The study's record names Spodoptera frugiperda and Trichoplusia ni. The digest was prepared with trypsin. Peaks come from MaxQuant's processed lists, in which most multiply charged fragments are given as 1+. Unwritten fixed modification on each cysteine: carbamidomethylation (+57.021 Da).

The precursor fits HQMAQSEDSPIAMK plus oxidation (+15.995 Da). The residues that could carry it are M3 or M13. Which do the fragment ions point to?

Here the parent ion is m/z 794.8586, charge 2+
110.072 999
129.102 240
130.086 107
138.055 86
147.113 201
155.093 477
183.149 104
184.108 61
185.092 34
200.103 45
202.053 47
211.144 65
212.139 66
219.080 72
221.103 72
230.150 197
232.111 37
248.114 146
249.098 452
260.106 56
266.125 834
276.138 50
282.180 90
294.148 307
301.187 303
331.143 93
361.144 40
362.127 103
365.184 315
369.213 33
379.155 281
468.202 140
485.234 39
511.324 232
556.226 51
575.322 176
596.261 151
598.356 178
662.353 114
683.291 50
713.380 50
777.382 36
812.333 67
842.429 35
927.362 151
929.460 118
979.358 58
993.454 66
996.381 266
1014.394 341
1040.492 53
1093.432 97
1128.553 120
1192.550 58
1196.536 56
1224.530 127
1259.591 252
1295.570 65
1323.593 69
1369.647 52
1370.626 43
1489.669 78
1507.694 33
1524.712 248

y2 at 294.148, y3 at 365.184 and b9 at 1014.394: consistent with M13, not with M3. The position is M13, as in HQMAQSEDSPIAM(+15.99)K.

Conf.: near certain
Fragment ions:
| m/z | ion |
|---|---|
| 147.113 | y1 +K |
| 294.148 | y2 +M(+15.99) |
| 365.184 | y3 +A |
| 575.322 | y5 +PI |
| 662.353 | y6 +S |
| 777.382 | y7 +D |
| 993.454 | y9 +SE |
| 1192.550 | y11 +AQ |
| 1323.593 | y12 +M |
| 266.125 | b2 +HQ |
| 468.202 | b4 +MA |
| 596.261 | b5 +Q |
| 683.291 | b6 +S |
| 812.333 | b7 +E |
| 927.362 | b8 +D |
| 1014.394 | b9 +S |
| 556.226 | b10²⁺ +P |
| 1224.530 | b11 +I |
| 1295.570 | b12 +A |
| 129.102 | y1-H2O |
| 130.086 | y1-NH3 |
| 230.150 | y2-CH4SO |
| 276.138 | y2-H2O |
| 301.187 | y3-CH4SO |
| 511.324 | y5-CH4SO |
| 598.356 | y6-CH4SO |
| 713.380 | y7-CH4SO |
| 842.429 | y8-CH4SO |
| 929.460 | y9-CH4SO |
| 1128.553 | y11-CH4SO |
| 1259.591 | y12-CH4SO |
| 248.114 | b2-H2O |
| 249.098 | b2-NH3 |
| 379.155 | b3-H2O |
| 996.381 | b9-H2O |
| 1093.432 | b10-H2O |
| 1196.536 | a11 |
| 183.149 | internal PI-CO |
| 185.092 | internal SP |
| 200.103 | internal AQ |
| 211.144 | internal PI |
| 219.080 | internal AM(+15.99) |
| 232.111 | internal QM-CO |
| 260.106 | internal QM |
| 282.180 | internal PIA |
| 331.143 | internal QMA |
| 369.213 | internal SPIA |
| 110.072 | immonium H |